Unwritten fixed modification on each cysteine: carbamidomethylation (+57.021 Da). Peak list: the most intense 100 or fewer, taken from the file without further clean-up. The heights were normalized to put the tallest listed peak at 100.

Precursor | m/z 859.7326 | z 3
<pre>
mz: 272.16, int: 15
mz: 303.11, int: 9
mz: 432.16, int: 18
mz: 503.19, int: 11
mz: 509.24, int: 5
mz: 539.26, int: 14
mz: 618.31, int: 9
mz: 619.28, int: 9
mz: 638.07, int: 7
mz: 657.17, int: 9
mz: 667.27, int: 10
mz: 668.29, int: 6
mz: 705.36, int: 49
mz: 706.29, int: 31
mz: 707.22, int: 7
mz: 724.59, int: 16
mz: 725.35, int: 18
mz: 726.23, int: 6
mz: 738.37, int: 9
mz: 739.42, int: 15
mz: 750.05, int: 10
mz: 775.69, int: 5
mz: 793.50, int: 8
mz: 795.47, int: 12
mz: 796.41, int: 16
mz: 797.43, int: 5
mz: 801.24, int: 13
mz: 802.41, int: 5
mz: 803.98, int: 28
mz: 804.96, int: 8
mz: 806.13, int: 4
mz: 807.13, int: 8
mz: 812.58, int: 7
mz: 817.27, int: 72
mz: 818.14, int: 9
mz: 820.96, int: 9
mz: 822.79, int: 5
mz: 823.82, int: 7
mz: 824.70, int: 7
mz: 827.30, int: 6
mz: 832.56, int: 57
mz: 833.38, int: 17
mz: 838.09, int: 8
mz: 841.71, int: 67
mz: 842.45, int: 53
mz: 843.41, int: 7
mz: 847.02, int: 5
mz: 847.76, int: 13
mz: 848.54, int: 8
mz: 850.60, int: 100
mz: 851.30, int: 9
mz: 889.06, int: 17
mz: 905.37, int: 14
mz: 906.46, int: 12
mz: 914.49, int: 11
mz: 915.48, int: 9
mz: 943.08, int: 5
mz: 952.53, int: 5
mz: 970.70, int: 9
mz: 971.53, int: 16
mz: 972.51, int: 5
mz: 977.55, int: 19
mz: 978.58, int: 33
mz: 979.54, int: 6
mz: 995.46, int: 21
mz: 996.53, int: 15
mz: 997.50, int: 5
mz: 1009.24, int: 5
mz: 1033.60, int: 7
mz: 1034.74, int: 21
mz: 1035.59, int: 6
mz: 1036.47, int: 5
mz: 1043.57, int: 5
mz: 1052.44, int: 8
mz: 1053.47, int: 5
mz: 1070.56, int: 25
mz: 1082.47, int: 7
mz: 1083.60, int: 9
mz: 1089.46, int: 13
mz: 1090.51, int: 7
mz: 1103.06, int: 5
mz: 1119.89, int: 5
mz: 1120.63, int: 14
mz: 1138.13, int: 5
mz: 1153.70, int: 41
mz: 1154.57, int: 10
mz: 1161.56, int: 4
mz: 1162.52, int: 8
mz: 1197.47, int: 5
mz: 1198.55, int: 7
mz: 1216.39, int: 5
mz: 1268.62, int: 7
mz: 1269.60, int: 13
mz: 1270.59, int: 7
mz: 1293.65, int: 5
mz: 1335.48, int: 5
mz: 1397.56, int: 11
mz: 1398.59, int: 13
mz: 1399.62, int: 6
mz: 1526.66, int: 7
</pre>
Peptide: GAPIVAEYLGGAVNCDAYHMTDPR
Probability: 0.99
Lower-ranked matches: none
Modified residues: only the fixed ones
Calculated mass: 2576.1788 Da
Precursor error: -1.1 ppm
Share of listed intensity explained: 26%
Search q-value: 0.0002
Observed mass: 2576.176 Da
Peak labels: 272.16 is y2; 509.24 is b6; 619.28 is y5; 657.17 is b14²⁺; 738.37 is y6-H2O; 801.24 is b8; 802.41 is b8+i; 803.98 is y14²⁺; 817.27 is y22³⁺; 820.96 is b17-H2O²⁺; 832.56 is y15²⁺; 889.06 is y16²⁺; 914.49 is b9; 970.70 is y17²⁺; 971.53 is b10; 1070.56 is y19²⁺; 1153.70 is b22²⁺; 1198.55 is b13

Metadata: Digestion of the proteins employed trypsin. Peptide fragmentation: CID. Fragment m/z values are accurate only to about 0.5.